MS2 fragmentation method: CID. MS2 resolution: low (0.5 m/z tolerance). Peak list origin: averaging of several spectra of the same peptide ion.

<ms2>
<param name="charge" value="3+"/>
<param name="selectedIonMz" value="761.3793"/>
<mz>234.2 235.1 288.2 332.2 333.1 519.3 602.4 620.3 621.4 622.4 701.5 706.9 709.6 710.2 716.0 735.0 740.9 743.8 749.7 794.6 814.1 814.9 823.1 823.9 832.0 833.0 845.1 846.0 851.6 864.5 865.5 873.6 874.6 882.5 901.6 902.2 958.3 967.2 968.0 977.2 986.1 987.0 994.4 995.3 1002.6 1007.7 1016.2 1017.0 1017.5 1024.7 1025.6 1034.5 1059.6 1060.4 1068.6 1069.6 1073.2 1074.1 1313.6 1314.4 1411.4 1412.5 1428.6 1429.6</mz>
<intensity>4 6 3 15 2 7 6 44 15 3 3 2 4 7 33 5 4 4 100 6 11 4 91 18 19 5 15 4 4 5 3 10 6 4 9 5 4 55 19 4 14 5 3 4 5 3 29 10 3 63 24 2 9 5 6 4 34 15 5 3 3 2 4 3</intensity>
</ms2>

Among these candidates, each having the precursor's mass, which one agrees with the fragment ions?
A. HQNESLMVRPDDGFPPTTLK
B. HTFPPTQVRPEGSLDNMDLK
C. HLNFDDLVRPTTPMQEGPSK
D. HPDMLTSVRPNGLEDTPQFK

D
A count of matched b and y ions gives 4 for A, 6 for B, 6 for C and 19 for D.

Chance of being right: 0.99
Ions assigned: 620.3 y5; 864.5 y7; 1034.5 y9; 794.6 y14++; 845.1 y15++; 901.6 y16++; 967.2 y17++; 1024.7 y18++; 1073.2 y19++; 716.0 y19+++; 235.1 b2; 832.0 b15++; 882.5 b16++; 1068.6 b19++; 602.4 y5-H2O; 1017.5 y9-NH3; 332.2 b3-H2O; 823.1 b15-H2O++; 873.6 b16-H2O++; 986.1 b18-H2O++; 1059.6 b19-H2O++; 621.4 y5 iso1; 865.5 y7 iso1